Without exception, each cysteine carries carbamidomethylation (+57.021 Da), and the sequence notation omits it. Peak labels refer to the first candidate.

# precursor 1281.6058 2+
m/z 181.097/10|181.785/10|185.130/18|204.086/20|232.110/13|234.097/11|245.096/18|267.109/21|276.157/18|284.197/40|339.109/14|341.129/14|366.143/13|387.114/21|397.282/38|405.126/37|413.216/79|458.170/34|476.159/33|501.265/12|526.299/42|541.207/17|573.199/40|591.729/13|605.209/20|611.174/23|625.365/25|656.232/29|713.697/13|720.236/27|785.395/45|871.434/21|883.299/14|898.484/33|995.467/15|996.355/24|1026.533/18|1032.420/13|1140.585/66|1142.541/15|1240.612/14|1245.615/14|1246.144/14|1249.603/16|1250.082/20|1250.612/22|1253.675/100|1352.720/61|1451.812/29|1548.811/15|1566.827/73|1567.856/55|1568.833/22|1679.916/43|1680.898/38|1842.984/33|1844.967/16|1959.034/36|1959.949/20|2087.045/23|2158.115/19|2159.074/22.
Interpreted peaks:
276.157 → y2
413.216 → y3
526.299 → y4
625.365 → y5
785.395 → y6
898.484 → y7
1026.533 → y8
1140.585 → y9
1253.675 → y10
1352.720 → y11
1451.812 → y12
1566.827 → y13
1679.916 → y14
1842.984 → y15
2087.045 → y17
2158.115 → y18
245.096 → b2
405.126 → b3
476.159 → b4
605.209 → b5
720.236 → b6
883.299 → b7
1548.811 → y13-H2O
181.097 → b2-CH4SO
341.129 → b3-CH4SO
387.114 → b3-H2O
541.207 → b5-CH4SO
656.232 → b6-CH4SO
1249.603 → prec-CH4SO 2+
267.109 → int HE
458.170 → int PCAE
573.199 → int PCAED
Assignment: M(ox)PCAEDYLS(fo)VVLNQLCVLHEK
How sure: 80%
Not ruled out: MP(ox)CAEDYLS(fo)VVLNQLCVLHEK (prob. 10%)
The doubt is over which residue is modified.
Protein: Albumin (ALB, P02768) | Position in protein: 470-490

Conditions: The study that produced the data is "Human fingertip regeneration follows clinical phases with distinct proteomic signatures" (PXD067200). Taxonomy: Homo sapiens. Wound fluid proteins separated by gel; gel regions excised, reduced, alkylated, in-gel trypsin digested; retention time peptide standards spiked; nano-LC with trap column, 90 min gradient; Q Exactive HF data-dependent acquisition, label-free. The digesting enzyme was trypsin. Which instrument? Q Exactive HF.